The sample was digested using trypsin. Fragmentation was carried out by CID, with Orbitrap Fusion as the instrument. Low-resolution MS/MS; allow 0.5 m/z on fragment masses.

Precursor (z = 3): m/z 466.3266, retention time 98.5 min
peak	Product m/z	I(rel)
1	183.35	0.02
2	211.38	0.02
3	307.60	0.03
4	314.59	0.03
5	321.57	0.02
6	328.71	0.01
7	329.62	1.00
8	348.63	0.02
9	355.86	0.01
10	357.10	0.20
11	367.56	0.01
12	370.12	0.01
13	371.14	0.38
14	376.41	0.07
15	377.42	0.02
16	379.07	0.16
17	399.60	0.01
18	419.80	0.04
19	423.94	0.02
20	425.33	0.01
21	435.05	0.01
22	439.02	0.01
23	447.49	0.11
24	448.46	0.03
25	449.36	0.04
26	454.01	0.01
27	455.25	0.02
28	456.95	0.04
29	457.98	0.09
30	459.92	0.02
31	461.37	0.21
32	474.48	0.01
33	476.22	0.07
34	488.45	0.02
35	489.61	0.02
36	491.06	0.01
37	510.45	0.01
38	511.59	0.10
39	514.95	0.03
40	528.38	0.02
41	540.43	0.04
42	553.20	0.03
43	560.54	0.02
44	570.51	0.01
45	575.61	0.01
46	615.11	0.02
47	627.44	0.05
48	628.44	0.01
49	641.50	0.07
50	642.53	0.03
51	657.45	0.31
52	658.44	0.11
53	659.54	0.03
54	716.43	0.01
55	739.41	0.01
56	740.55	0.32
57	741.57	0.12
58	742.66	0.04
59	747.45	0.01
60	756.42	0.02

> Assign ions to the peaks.
376.41 y1, 447.49 y2, 560.54 y3, 657.45 y4, 329.62 y4++, 379.07 y5++, 528.38 b3, 641.50 b4, 740.55 b5, 371.14 b5++, 511.59 b8++, 377.42 y1 isotope, 448.46 y2 isotope, 658.44 y4 isotope, 741.57 b5 isotope

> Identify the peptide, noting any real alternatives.
LK(tmt)GIVPLAK(tmt)
Match confidence: 0.99
Other candidates: none